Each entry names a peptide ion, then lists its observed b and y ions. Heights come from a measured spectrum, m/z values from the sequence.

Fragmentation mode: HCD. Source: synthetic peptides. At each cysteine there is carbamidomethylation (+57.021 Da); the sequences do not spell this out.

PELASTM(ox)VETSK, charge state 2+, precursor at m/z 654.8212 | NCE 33
```text
> 147.113(0.337) [y1]
> 227.103(1.000) [b2]
> 234.145(0.196) [y2]
> 335.193(0.126) [y3]
> 340.187(0.388) [b3]
> 411.224(0.148) [b4]
> 464.235(0.094) [y4]
> 811.387(0.121) [y7]
> 898.419(0.354) [y8]
> 969.456(0.316) [y9]
> 1082.540(0.313) [y10]
> 1211.582(0.115) [y11]
```

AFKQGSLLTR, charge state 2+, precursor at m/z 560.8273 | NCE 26
```text
> 175.119(0.039) [y1]
> 219.113(0.054) [b2]
> 276.167(0.089) [y2]
> 347.208(0.094) [b3]
> 387.727(0.008) [y7++]
> 389.251(0.038) [y3]
> 451.775(1.000) [y8++]
> 475.266(0.174) [b4]
> 502.335(0.026) [y4]
> 525.309(0.177) [y9++]
> 532.288(0.023) [b5]
> 589.367(0.069) [y5]
> 619.320(0.007) [b6]
> 646.388(0.578) [y6]
> 732.404(0.008) [b7]
> 774.447(0.853) [y7]
> 845.488(0.022) [b8]
> 902.542(0.175) [y8]
> 946.536(0.009) [b9]
```

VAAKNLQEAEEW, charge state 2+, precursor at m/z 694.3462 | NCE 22
```text
> 171.113(0.160) [b2]
> 205.097(0.801) [y1]
> 242.150(0.045) [b3]
> 334.140(0.458) [y2]
> 363.219(0.019) [b7++]
> 370.245(0.055) [b4]
> 427.740(0.123) [b8++]
> 463.182(0.163) [y3]
> 463.259(0.239) [b9++]
> 484.288(0.064) [b5]
> 527.780(0.534) [b10++]
> 534.219(0.180) [y4]
> 592.301(0.789) [b11++]
> 597.372(0.242) [b6]
> 609.293(0.046) [y10++]
> 663.262(0.177) [y5]
> 725.430(0.469) [b7]
> 791.321(0.127) [y6]
> 854.473(0.413) [b8]
> 904.405(0.019) [y7]
> 925.510(0.498) [b9]
> 1018.448(0.040) [y8]
> 1054.553(1.000) [b10]
> 1146.543(0.056) [y9]
> 1183.595(0.957) [b11]
> 1217.580(0.146) [y10]
> 1288.617(0.020) [y11]
```

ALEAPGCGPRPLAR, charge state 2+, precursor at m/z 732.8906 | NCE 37
```text
> 175.119(0.537) [y1]
> 185.128(0.637) [b2]
> 246.156(0.037) [y2]
> 314.171(0.493) [b3]
> 383.738(0.054) [y7++]
> 385.208(0.067) [b4]
> 456.293(0.316) [y4]
> 463.753(0.028) [y8++]
> 492.264(0.019) [y9++]
> 540.790(0.543) [y10++]
> 576.309(1.000) [y11++]
> 640.830(0.140) [y12++]
> 697.372(0.075) [y13++]
> 709.447(0.016) [y6]
> 766.468(0.025) [y7]
> 983.520(0.039) [y9]
> 1009.488(0.089) [b10]
> 1080.573(0.165) [y10]
> 1106.541(0.019) [b11]
> 1151.610(0.041) [y11]
> 1219.625(0.031) [b12]
> 1280.653(0.017) [y12]
> 1290.662(0.126) [b13]
```

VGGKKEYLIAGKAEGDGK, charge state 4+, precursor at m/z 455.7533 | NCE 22
```text
> 147.113(0.015) [y1]
> 157.097(0.061) [b2]
> 204.134(0.367) [y2]
> 235.658(0.004) [b5++]
> 288.635(0.050) [y6++]
> 300.179(0.021) [b6++]
> 315.838(0.054) [y10+++]
> 342.214(0.006) [b4]
> 352.682(0.008) [y7++]
> 353.533(0.020) [y11+++]
> 376.183(0.058) [y4]
> 381.193(0.097) [y8++]
> 381.711(0.060) [b7++]
> 407.887(0.016) [y12+++]
> 415.584(0.017) [b12+++]
> 416.712(0.504) [y9++]
> 438.253(0.230) [b8++]
> 439.263(0.048) [b13+++]
> 470.309(0.014) [b5]
> 473.254(0.562) [y10++]
> 482.277(0.029) [b14+++]
> 493.600(0.013) [y14+++]
> 494.795(0.173) [b9++]
> 501.284(0.007) [b15+++]
> 505.225(0.044) [y5]
> 529.796(0.096) [y11++]
> 530.313(0.093) [b10++]
> 536.298(0.015) [y15+++]
> 539.626(0.483) [b16+++]
> 555.305(0.154) [y16+++]
> 558.633(0.020) [b17+++]
> 558.824(0.021) [b11++]
> 574.312(1.000) [y17+++]
> 576.262(0.071) [y6]
> 599.351(0.020) [b6]
> 611.327(0.022) [y12++]
> 622.872(0.041) [b12++]
> 675.849(0.010) [y13++]
> 739.896(0.007) [y14++]
> 761.379(0.018) [y8]
> 762.414(0.023) [b7]
> 832.416(0.017) [y9]
> 875.499(0.037) [b8]
```

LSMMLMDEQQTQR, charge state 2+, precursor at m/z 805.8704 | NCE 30
```text
> 175.119(0.130) [y1]
> 201.123(0.143) [b2]
> 303.178(0.073) [y2]
> 332.164(0.227) [b3]
> 404.225(0.205) [y3]
> 463.204(0.252) [b4]
> 518.230(0.030) [y8++]
> 532.284(0.153) [y4]
> 576.288(0.056) [b5]
> 640.292(0.026) [y10++]
> 660.342(0.193) [y5]
> 705.812(0.019) [y11++]
> 749.328(0.020) [y12++]
> 789.385(0.319) [y6]
> 904.412(0.684) [y7]
> 1035.452(1.000) [y8]
> 1148.536(0.619) [y9]
> 1279.577(0.246) [y10]
> 1410.617(0.060) [y11]
> 1497.649(0.024) [y12]
```

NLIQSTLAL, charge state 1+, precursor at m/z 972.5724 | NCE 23
```text
> 228.134(0.130) [b2]
> 341.218(0.292) [b3]
> 417.271(0.017) [y4]
> 469.277(0.291) [b4]
> 504.303(0.048) [y5]
> 556.309(0.229) [b5]
> 632.361(0.352) [y6]
> 657.357(0.279) [b6]
> 745.445(0.113) [y7]
> 770.441(0.749) [b7]
> 841.478(1.000) [b8]
```

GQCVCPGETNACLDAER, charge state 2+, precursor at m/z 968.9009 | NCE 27
```text
> 175.119(0.022) [y1]
> 186.087(0.070) [b2]
> 346.118(0.286) [b3]
> 375.199(0.083) [y3]
> 445.186(0.108) [b4]
> 490.226(0.047) [y4]
> 603.310(0.039) [y5]
> 605.217(0.119) [b5]
> 666.796(0.114) [y12++]
> 746.811(0.226) [y13++]
> 763.340(0.059) [y6]
> 834.377(0.038) [y7]
> 876.361(0.054) [y15++]
> 888.334(0.019) [b8]
> 948.420(0.082) [y8]
> 1049.468(0.128) [y9]
> 1174.462(0.015) [b11]
> 1178.511(0.044) [y10]
> 1235.532(0.055) [y11]
> 1332.585(1.000) [y12]
> 1492.615(0.386) [y13]
> 1591.684(0.067) [y14]
```